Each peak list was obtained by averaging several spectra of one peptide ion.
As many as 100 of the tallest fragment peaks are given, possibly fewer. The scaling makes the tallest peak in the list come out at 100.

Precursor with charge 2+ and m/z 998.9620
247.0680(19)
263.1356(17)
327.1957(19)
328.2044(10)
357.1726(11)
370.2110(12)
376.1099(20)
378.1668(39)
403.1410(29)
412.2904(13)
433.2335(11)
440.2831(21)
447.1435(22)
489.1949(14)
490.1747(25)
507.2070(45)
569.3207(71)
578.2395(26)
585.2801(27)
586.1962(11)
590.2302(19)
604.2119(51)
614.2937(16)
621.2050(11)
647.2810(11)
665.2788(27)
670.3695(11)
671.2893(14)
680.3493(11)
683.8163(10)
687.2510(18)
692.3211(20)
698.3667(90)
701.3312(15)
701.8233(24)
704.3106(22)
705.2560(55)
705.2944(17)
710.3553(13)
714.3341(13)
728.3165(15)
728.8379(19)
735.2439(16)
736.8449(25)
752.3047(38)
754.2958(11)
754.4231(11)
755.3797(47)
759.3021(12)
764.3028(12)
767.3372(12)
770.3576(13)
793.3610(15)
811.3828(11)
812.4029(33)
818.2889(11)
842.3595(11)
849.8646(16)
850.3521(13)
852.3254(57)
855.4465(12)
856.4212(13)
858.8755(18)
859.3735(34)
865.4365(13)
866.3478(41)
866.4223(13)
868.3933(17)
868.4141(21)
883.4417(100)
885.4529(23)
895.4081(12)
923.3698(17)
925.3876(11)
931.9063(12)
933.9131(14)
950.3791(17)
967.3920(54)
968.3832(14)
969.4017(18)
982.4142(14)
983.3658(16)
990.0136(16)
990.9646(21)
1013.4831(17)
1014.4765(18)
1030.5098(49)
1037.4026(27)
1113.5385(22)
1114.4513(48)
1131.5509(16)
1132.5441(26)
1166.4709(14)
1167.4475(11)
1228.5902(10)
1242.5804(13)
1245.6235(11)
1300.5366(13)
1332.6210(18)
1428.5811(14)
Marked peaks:
internal-DM: 247.0680
y2: 263.1356
b3: 327.1957
internal-NLE: 357.1726
internal-EDM: 376.1099
y3: 378.1668
internal-SAED: 403.1410
a4: 412.2904
b4: 440.2831
internal-AEDM: 447.1435
y4-H2O: 489.1949
y4: 507.2070
b5: 569.3207
y5: 578.2395
y6: 665.2788
a6: 670.3695
b6-H2O: 680.3493
b6: 698.3667
y7: 752.3047
b7: 755.3797
b8: 812.4029
a9: 855.4465
b9-H2O: 865.4365
y8: 866.3478
b9-NH3: 866.4223
b9: 883.4417
y9-NH3: 950.3791
y9: 967.3920
y9 iso1: 968.3832
b10-NH3: 1013.4831
b10-NH3 iso1: 1014.4765
b10: 1030.5098
b11-H2O: 1113.5385
y10: 1114.4513
b11: 1131.5509
b12-NH3: 1228.5902
b12: 1245.6235
b13: 1332.6210
y14: 1428.5811
Candidates:
1. VINLEEGGAFTNSSAEDML, 0.99
Molecular formula: C84H133N21O33S
Monoisotopic mass: 1995.9095 Da

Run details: Source species: Zea mays. MS/MS fragmentation: CID.